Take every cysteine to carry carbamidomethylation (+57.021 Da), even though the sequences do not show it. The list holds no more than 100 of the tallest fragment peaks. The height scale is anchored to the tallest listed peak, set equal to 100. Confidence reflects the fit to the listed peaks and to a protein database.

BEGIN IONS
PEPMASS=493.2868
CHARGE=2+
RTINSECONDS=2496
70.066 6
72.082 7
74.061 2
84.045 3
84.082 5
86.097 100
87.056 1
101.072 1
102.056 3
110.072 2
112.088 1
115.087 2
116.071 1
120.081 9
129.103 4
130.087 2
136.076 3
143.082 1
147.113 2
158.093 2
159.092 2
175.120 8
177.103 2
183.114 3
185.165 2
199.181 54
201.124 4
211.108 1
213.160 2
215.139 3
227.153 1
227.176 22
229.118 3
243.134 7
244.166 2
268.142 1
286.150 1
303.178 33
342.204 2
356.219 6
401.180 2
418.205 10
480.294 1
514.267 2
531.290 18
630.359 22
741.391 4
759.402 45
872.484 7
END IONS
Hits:
- LLEVLDGAR: 99%
Mods: none
Elemental formula: C43H76N12O14
Calculated mass: 984.5604 Da
Precursor error: -1.4 ppm
Backbone bonds with an ion: 7 of 8
Source protein: Uncharacterized protein (FUG_LOCUS356365, A0A4E9DJ91)
Species: Gibberella zeae
Stretches of unproven order: G7-A8
Matched peaks: 175.120 = y1, 303.178 = y3, 418.205 = y4, 531.290 = y5, 630.359 = y6, 759.402 = y7, 872.484 = y8, 227.176 = b2, 356.219 = b3, 158.093 = y1-NH3, 286.150 = y3-NH3, 401.180 = y4-NH3, 514.267 = y5-NH3, 741.391 = y7-H2O, 199.181 = a2, 185.165 = int. VL-CO, 201.124 = int. EV-CO, 211.108 = int. EV-H2O, 213.160 = int. VL, 215.139 = int. LE-CO, 229.118 = int. EV, 243.134 = int. LE, 342.204 = int. LEV, 72.082 = imm V, 84.045 = imm E-H2O, 86.097 = imm L/I, 102.056 = imm E, 112.088 = imm R-NH3

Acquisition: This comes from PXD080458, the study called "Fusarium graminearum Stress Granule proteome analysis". Biological source: Fusarium graminearum. Recorded for this sample: extract: stress granule-enriched fraction. The protein sample was treated with trypsin for digestion. The mass spectrometer was Q Exactive.